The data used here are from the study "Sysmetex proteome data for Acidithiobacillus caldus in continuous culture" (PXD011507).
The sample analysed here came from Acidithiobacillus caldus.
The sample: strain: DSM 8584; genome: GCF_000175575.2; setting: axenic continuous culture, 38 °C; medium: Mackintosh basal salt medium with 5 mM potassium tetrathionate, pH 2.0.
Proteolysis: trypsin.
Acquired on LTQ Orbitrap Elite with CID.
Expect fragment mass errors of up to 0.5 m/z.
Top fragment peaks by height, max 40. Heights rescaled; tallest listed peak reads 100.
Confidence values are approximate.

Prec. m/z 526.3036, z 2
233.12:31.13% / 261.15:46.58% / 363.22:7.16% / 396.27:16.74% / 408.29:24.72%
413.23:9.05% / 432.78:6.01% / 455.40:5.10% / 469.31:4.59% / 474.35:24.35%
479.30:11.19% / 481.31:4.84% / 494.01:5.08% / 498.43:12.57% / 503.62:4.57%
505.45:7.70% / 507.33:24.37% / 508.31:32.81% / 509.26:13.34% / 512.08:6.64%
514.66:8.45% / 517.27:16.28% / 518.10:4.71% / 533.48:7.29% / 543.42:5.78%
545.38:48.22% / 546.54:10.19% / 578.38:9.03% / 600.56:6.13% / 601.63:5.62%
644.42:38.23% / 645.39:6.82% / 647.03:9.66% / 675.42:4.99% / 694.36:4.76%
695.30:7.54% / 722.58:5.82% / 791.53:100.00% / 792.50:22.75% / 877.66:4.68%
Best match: FLFVADAIR - 99%
PTMs: none
Chemical formula: C51H78N12O12
Calculated mass: 1050.5862 Da
Explained intensity: 69%
Bond coverage: 5 of 8
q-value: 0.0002
Source protein: Ribulose bisphosphate carboxylase large chain (cbbL, A0A1E7YS71)
Residues: 210-218
Neutral mass: 1050.593 Da
Order taken from the database: F1-L2, D6-I8
Ions assigned: [(474.35, "y4"), (545.38, "y5"), (644.42, "y6"), (791.53, "y7"), (396.27, "y7++"), (261.15, "b2"), (408.29, "b3"), (507.33, "b4"), (578.38, "b5"), (877.66, "b8"), (675.42, "b6-H2O"), (233.12, "a2"), (517.27, "parent-H2O++"), (546.54, "y5 isotope"), (645.39, "y6 isotope"), (792.50, "y7 isotope")]